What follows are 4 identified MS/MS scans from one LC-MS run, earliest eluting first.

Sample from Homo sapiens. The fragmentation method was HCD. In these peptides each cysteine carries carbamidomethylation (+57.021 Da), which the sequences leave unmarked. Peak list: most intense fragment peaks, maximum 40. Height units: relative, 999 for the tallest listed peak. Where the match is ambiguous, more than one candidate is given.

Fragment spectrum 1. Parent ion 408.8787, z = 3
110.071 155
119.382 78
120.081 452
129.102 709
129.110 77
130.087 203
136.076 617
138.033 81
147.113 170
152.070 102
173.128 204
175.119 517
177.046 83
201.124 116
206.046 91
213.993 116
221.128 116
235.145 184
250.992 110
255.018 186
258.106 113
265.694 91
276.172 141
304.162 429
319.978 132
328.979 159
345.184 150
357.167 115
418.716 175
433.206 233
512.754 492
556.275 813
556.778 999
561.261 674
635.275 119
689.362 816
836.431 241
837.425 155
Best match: LSSTFKQEER [secure, 99%]
Explained peaks: immonium F 120.081 | a2 173.128 | y1 175.119 | b2 201.124 | int. FK 276.172 | y2 304.162 | y5^2 345.184 | y6^2 418.716 | y3 433.206 | y8^2 512.754 | y9^2 556.275 | y9^2 13C 556.778 | y4 561.261 | y5 689.362 | y6 836.431

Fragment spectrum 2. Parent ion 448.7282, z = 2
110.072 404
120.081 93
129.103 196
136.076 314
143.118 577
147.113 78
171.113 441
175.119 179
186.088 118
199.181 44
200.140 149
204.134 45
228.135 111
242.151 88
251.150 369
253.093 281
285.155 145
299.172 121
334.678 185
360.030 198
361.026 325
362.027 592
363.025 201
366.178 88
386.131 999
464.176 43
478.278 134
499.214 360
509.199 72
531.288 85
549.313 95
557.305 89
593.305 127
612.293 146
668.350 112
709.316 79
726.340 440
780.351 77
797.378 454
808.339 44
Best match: VANILHDD [secure, 99%]
Explained peaks: immonium H 110.072 | a2 143.118 | b2 171.113 | int. AN 186.088 | int. NI-CO 200.140 | int. NI 228.135 | int. LH 251.150 | int. HD 253.093 | b3 285.155 | int. ANI 299.172 | int. LHD 366.178 | y3 386.131 | int. NILH 478.278 | y4 499.214 | y5 612.293 | y6-NH3 709.316 | y6 726.340 | y7-NH3 780.351 | y7 797.378

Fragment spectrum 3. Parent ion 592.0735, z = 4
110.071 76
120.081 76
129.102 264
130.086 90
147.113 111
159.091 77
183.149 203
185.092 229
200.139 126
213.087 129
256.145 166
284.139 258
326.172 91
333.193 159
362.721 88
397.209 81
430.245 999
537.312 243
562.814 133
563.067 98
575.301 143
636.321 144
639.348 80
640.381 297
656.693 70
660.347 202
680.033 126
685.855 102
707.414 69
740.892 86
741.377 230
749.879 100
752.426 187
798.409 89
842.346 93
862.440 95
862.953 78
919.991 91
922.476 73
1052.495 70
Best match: VRDRNLLQVHDHNQPIPWK [secure, 99%]
Explained peaks: immonium H 110.071 | b2-NH3^2 120.081 | y1-H2O 129.102 | y1-NH3 130.086 | y1 147.113 | immonium W 159.091 | int. PW-CO 256.145 | int. PW 284.139 | y2 333.193 | y3 430.245 | y10^2 636.321 | y5 640.381 | y11^2 685.855 | y12-NH3^2 741.377 | y12^2 749.879 | y14^2 862.953 | y15^2 919.991

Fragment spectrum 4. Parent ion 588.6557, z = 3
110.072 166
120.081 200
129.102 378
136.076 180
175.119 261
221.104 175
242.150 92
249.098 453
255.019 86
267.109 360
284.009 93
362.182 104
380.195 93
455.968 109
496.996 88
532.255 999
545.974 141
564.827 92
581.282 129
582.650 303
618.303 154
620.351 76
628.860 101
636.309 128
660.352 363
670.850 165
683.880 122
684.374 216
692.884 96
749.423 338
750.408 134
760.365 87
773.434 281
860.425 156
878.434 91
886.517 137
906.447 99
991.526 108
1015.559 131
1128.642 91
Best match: EHLQQLELIKPMER [secure, 99%]
Explained peaks: immonium H 110.072 | y1 175.119 | int. LQ 242.150 | b2-H2O 249.098 | b2 267.109 | b3-H2O 362.182 | b3 380.195 | y4 532.255 | y9^2 564.827 | prec-H2O^3 582.650 | b5-H2O 618.303 | y10^2 628.860 | b5 636.309 | y5 660.352 | y11-H2O^2 683.880 | y11-NH3^2 684.374 | y11^2 692.884 | y12^2 749.423 | y6 773.434 | b7-H2O 860.425 | b7 878.434 | y7 886.517 | b8 991.526 | y8 1015.559 | y9 1128.642